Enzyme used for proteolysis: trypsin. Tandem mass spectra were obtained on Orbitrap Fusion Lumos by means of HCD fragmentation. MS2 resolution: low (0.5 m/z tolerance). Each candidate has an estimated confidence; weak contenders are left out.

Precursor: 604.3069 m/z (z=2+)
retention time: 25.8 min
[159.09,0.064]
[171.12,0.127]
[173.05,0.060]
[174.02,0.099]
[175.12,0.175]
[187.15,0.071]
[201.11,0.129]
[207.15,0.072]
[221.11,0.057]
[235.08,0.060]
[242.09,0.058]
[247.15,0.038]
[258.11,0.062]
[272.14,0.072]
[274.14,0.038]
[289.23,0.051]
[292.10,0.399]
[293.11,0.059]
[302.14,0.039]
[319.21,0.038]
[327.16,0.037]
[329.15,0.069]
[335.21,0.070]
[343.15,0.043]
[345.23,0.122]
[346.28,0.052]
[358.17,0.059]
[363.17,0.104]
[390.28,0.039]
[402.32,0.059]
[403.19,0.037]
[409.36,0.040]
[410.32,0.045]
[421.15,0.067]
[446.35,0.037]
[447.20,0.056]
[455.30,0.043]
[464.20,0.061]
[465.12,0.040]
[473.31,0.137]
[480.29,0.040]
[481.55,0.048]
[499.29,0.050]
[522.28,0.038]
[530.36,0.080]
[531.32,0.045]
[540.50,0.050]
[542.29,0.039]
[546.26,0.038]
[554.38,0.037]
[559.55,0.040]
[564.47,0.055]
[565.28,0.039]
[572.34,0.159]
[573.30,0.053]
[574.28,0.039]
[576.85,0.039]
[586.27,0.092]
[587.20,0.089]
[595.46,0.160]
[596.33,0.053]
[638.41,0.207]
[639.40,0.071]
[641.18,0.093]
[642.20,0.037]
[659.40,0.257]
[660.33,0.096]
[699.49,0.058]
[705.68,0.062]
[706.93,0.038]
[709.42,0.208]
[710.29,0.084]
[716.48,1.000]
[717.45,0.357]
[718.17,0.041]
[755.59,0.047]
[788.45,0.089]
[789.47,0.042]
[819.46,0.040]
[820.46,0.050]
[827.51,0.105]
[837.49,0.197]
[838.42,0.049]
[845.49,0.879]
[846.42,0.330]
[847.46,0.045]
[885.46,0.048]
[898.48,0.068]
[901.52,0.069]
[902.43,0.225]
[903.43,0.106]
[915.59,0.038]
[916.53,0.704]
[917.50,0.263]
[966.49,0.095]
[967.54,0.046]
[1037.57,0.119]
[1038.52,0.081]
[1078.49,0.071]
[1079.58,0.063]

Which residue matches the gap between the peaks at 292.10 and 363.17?
For a gap of 71.07, the match is alanine (A), with residue mass 71.04.

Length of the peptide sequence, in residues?
Peptide length = 12 residues.

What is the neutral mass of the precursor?
1206.599 Da. Working: subtract the proton mass 1.00728 from the m/z, then multiply by 2.

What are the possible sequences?
AGYAEGSVQAVR
Confidence in the match: 99%

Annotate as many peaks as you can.
175.12 (y1), 292.10 (b3), 335.21 (a4), 345.23 (y3), 363.17 (b4), 455.30 (y4-H2O), 464.20 (a5), 473.31 (y4), 554.38 (y5-H2O), 572.34 (y5), 573.30 (y5+i), 595.46 (prec-H2O²⁺), 659.40 (y6), 660.33 (y6+i), 716.48 (y7), 717.45 (y7+i), 827.51 (y8-H2O), 845.49 (y8), 846.42 (y8+i), 898.48 (y9-H2O), 916.53 (y9), 917.50 (y9+i)

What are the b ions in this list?
b3 and b4.

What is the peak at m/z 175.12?
The ion y1 accounts for m/z 175.12: the last residue (R), charge 1+.